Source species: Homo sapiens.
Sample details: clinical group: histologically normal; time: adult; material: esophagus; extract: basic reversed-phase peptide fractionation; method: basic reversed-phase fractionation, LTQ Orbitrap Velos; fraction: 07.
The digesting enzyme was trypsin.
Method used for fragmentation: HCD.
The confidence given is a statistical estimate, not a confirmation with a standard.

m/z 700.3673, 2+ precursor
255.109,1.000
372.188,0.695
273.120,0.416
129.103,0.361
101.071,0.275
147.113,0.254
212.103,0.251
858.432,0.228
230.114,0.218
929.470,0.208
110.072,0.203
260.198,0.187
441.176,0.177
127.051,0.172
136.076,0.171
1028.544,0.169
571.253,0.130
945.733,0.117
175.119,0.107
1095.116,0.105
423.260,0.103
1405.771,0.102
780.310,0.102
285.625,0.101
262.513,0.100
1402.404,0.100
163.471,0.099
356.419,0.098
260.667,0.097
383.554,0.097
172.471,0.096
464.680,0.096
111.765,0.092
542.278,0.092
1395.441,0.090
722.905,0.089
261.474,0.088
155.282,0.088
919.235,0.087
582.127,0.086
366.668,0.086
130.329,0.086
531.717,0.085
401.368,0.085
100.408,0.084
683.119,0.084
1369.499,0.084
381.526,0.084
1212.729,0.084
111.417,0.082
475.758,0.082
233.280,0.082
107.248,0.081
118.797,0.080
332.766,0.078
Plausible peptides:
1. [+43.0058]-TQVVAGTNYYIK (99%)
Matched intensity: 55%
Bonds covered: 7 of 11
Protein: Cystatin-A (CSTA, P01040)
Position in protein: 45-56
Observed mass: 1398.720 Da
What each peak is:
mz,ion
101.071,imm Q
129.103,y1-H2O
136.076,imm Y
147.113,y1
212.103,internal AGT-H2O
230.114,internal AGT
255.109,b2-H2O
260.198,y2
273.120,b2
372.188,b3
423.260,y3
441.176,internal NYY
858.432,y7
929.470,y8
1028.544,y9